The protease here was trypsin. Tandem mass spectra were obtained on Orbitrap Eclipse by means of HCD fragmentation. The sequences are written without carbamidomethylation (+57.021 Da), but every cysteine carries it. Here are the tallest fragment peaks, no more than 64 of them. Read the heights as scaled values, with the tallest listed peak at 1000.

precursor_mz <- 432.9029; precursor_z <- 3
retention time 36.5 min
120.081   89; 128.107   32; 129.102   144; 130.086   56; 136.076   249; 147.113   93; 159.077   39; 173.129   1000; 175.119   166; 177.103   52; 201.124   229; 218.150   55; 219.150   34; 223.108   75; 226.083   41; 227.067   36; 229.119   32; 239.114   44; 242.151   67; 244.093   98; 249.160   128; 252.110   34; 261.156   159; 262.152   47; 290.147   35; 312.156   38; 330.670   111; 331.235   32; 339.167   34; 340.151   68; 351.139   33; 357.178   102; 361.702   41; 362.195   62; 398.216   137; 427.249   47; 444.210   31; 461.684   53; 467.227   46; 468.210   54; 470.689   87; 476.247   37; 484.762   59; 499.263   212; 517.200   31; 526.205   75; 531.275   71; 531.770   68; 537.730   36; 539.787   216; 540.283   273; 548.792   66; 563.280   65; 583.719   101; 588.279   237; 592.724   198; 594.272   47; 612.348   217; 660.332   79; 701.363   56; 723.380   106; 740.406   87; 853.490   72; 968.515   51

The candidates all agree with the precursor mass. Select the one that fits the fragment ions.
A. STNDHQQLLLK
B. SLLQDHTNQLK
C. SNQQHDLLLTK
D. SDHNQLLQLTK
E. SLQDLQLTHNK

E: SLQDLQLTHNK. Match counts for b and y ions: 1 for A, 4 for B, 1 for C, 1 for D and 13 for E.

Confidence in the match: secure, 99%
Annotated peaks: 129.102 y1-H2O | 130.086 y1-NH3 | 147.113 y1 | 173.129 a2 | 201.124 b2 | 229.119 int DL | 239.114 int TH | 242.151 int LQ | 244.093 int QD | 252.110 int HN | 261.156 y2 | 312.156 b3-NH3 | 357.178 int LQD | 361.702 y6-H2O++ | 362.195 y6-NH3++ | 398.216 y3 | 427.249 y7++ | 444.210 b4 | 476.247 y8-NH3++ | 484.762 y8++ | 499.263 y4 | 539.787 y9-H2O++ | 540.283 y9-NH3++ | 548.792 y9++ | 612.348 y5 | 723.380 y6-NH3 | 740.406 y6 | 853.490 y7 | 968.515 y8